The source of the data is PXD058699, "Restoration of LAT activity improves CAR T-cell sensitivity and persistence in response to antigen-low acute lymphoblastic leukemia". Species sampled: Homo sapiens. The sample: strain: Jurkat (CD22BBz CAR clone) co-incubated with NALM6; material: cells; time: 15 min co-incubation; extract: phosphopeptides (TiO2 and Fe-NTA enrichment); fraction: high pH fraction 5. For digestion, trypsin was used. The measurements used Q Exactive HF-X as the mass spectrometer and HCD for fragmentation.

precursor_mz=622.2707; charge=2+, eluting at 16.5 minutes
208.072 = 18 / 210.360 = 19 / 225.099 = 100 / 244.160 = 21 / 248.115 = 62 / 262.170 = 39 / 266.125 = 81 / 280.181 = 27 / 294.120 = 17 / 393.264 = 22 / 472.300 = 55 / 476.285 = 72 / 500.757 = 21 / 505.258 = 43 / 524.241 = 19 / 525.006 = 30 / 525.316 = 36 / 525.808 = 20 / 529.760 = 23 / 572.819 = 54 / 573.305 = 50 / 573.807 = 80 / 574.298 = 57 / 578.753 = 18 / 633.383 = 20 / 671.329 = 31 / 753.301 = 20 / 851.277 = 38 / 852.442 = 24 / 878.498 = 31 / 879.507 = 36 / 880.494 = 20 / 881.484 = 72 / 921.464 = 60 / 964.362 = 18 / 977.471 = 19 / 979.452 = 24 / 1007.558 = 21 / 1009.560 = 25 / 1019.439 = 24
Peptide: SHS[Phospho]EC[Carbamidomethyl]GIIEK[Label:2H(4)]
Certainty: high
Elemental formula: C47H75[2H]4N14O21PS
Calculated monoisotopic mass: 1242.5254 Da
Matched intensity: 29%
Protein: Probable ATP-dependent RNA helicase DDX20 (DDX20, Q9UHI6)
Location: 520-529
Neutral mass: 1242.527 Da
Fragment ions:
208.072 = 18 [n/a] / 210.360 = 19 [n/a] / 225.099 = 100 [b2] / 244.160 = 21 [n/a] / 248.115 = 62 [n/a] / 262.170 = 39 [y2-H2O] / 266.125 = 81 [n/a] / 280.181 = 27 [y2] / 294.120 = 17 [b3-H3PO4] / 393.264 = 22 [y3] / 472.300 = 55 [n/a] / 476.285 = 72 [n/a] / 500.757 = 21 [n/a] / 505.258 = 43 [n/a] / 524.241 = 19 [n/a] / 525.006 = 30 [n/a] / 525.316 = 36 [n/a] / 525.808 = 20 [n/a] / 529.760 = 23 [y9-H3PO4^2] / 572.819 = 54 [n/a] / 573.305 = 50 [n/a] / 573.807 = 80 [n/a] / 574.298 = 57 [n/a] / 578.753 = 18 [y9^2] / 633.383 = 20 [n/a] / 671.329 = 31 [n/a] / 753.301 = 20 [b7-H3PO4] / 851.277 = 38 [b7] / 852.442 = 24 [y7] / 878.498 = 31 [n/a] / 879.507 = 36 [n/a] / 880.494 = 20 [n/a] / 881.484 = 72 [n/a] / 921.464 = 60 [y8-H3PO4] / 964.362 = 18 [b8] / 977.471 = 19 [n/a] / 979.452 = 24 [n/a] / 1007.558 = 21 [n/a] / 1009.560 = 25 [n/a] / 1019.439 = 24 [y8]